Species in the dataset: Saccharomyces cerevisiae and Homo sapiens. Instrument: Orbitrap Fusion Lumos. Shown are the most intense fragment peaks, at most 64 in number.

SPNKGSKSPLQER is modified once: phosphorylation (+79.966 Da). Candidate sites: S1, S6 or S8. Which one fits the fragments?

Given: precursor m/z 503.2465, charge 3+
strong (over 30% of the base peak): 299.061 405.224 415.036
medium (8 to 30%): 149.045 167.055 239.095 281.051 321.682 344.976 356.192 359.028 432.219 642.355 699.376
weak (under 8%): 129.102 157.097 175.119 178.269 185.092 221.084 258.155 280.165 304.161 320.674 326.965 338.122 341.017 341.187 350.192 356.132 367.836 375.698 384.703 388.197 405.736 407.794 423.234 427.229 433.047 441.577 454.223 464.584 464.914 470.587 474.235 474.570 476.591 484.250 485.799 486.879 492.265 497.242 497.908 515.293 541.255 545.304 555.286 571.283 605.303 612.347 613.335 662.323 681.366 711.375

Localized to S8: SPNKGSKS[Phospho]PLQER. A fit to b7++ at 350.192, b6 at 571.283 and b7 at 699.376 is obtained with S8 and not with S6. Compatible with b6 at 571.283, y11++ at 662.323 and b7 at 699.376: S8. Not compatible: S1.

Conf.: 0.99
Peak identities: 157.097 [a2] | 175.119 [y1] | 185.092 [b2] | 304.161 [y2] | 321.682 [y5++] | 341.187 [b7-H2O++] | 350.192 [b7++] | 356.192 [y6-H3PO4++] | 384.703 [b8-H3PO4++] | 427.229 [b4] | 432.219 [y3] | 470.587 [prec-H3PO4+++] | 474.235 [y12+++] | 474.570 [y12+++ 13C] | 484.250 [b5] | 492.265 [y9-H3PO4++] | 497.242 [prec-H2O+++] | 541.255 [y9++] | 545.304 [y4] | 571.283 [b6] | 605.303 [y10++] | 612.347 [PNKGSK internal] | 613.335 [y11-H3PO4++] | 642.355 [y5] | 662.323 [y11++] | 681.366 [b7-H2O] | 699.376 [b7] | 711.375 [y6-H3PO4]